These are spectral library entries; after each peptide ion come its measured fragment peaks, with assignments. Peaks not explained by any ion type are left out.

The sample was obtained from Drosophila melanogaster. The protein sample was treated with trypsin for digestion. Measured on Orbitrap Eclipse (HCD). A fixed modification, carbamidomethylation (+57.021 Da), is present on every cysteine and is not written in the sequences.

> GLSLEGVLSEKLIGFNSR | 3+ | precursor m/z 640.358
mz:580.283 int:100 (y5)
mz:874.979 int:82 (y16++)
mz:710.401 int:75 (y13++)
mz:774.921 int:73 (y14++)
mz:693.367 int:60 (y6)
mz:806.450 int:57 (y7)
mz:173.128 int:41 (internal LS-CO)
mz:1150.619 int:39 (y10)
mz:258.145 int:36 (b3)
mz:171.113 int:36 (b2)
mz:632.355 int:31 (y11++)
mz:201.123 int:31 (internal LS)
mz:934.543 int:29 (y8)
mz:240.134 int:29 (b3-H2O)
mz:1263.702 int:27 (y11)
mz:831.462 int:26 (y15++)
mz:1063.586 int:21 (y9)
mz:765.914 int:18 (y14-H2O++)
mz:300.156 int:17 (internal LEG)
mz:175.119 int:16 (y1)
mz:458.261 int:14 (internal LSEK)
mz:353.219 int:13 (b4-H2O)
mz:286.140 int:12 (internal EGV)
mz:576.313 int:11 (y10++ isotope)
mz:575.813 int:11 (y10++)
mz:634.353 int:11 (p-H2O+++)
mz:838.465 int:11 (b9-H2O)
mz:387.186 int:11 (internal SLEG)
mz:523.262 int:10 (y4)
mz:187.071 int:9 (internal EG)
mz:856.479 int:8 (b9)
mz:865.973 int:8 (y16-H2O++)
mz:376.193 int:8 (y3)
mz:681.892 int:8 (y12++)
mz:371.229 int:8 (b4)
mz:1226.697 int:8 (b12)
mz:185.164 int:8 (internal VL-CO)
mz:213.160 int:7 (internal VL)
mz:623.351 int:7 (y11-H2O++)
Confidence in the match: 0.99